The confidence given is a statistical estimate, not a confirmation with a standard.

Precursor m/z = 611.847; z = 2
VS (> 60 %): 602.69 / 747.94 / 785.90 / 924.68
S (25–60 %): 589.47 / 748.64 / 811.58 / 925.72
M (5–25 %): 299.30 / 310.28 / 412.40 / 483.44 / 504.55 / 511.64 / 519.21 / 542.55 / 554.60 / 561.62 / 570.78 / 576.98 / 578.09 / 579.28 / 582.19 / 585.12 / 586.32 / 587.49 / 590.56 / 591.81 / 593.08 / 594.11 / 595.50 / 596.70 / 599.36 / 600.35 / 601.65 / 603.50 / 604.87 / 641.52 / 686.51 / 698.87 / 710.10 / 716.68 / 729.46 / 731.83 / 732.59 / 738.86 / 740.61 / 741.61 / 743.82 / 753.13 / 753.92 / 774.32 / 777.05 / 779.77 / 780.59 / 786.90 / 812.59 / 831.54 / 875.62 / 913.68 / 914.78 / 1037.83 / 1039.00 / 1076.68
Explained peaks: [(602.69, "prec-H2O++"), (924.68, "y8+"), (811.58, "y7+"), (925.72, "y8+ 13C"), (913.68, "b9+"), (740.61, "y6+"), (299.30, "b3+"), (812.59, "y7+ 13C"), (1076.68, "b10+"), (1037.83, "y9+"), (914.78, "b9+ 13C"), (483.44, "b5+"), (641.52, "y5+"), (412.40, "b4+"), (310.28, "y2+"), (1039.00, "y9+ 13C"), (729.46, "b7+")]
Likeliest peptide: NAILAVM(ox)AIYK (99%)
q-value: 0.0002 | Measured neutral mass: 1221.679 Da | Order taken from the database: N1-A2, A8-I9

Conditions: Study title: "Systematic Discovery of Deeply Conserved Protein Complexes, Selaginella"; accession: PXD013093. The sample was taken from Selaginella moellendorffii. Experimental condition: run type: fraction series; material: green tissue; extract: native protein extract, size exclusion chromatography; fraction: SEC fraction 05. The digestion used trypsin. Measurements were performed with Orbitrap Fusion Lumos as the instrument. Low-resolution MS/MS; allow 0.5 m/z on fragment masses.